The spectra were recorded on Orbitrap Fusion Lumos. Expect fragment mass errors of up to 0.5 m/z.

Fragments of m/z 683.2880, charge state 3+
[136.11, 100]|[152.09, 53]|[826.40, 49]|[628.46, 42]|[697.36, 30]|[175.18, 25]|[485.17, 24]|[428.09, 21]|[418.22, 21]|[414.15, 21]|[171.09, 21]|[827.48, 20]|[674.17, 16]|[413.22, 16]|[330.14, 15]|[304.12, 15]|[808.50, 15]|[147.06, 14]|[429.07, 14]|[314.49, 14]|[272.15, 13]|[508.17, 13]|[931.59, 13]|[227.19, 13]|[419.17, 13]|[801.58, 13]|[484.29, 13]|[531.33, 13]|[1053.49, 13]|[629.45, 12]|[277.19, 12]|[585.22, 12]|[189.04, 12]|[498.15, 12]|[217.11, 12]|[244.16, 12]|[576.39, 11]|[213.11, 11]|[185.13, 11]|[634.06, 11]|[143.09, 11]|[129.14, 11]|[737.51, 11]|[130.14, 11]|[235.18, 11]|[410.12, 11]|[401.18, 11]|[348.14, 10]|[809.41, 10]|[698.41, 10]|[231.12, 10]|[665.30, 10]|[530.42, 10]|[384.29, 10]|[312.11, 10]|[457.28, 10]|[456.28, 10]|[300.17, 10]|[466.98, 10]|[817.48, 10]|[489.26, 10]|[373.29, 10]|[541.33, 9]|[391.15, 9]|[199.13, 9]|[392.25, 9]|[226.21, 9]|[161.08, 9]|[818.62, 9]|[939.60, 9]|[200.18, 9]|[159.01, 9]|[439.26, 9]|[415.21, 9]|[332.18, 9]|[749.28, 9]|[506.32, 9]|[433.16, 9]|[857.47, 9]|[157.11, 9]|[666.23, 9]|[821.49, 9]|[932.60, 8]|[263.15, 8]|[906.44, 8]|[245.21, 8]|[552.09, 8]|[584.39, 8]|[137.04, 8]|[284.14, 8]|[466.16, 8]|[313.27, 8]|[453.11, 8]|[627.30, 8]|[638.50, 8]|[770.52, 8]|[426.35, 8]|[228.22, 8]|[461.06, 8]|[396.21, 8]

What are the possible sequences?
#1 STETSDFENIES[Phospho]PLNER (99%)

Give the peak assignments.
- y7-H3PO4, 826.40
- y5, 628.46
- y6-H3PO4, 697.36
- y1, 175.18
- y3, 418.22
- b2-H2O, 171.09
- y7-H3PO4 isotope, 827.48
- y2, 304.12
- y4, 531.33
- y5 isotope, 629.45
- b2, 189.04
- y9++, 576.39
- b4-H2O or y3-NH3, 401.18
- y6-H3PO4 isotope, 698.41
- b3-H2O, 300.17
- a2, 161.08
- b5 or b9++, 506.32
- y1-H2O, 157.11
- b11++, 627.30

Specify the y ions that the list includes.
y1, y2, y3, y4, y5 and y9.

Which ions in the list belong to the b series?
b2 and b11.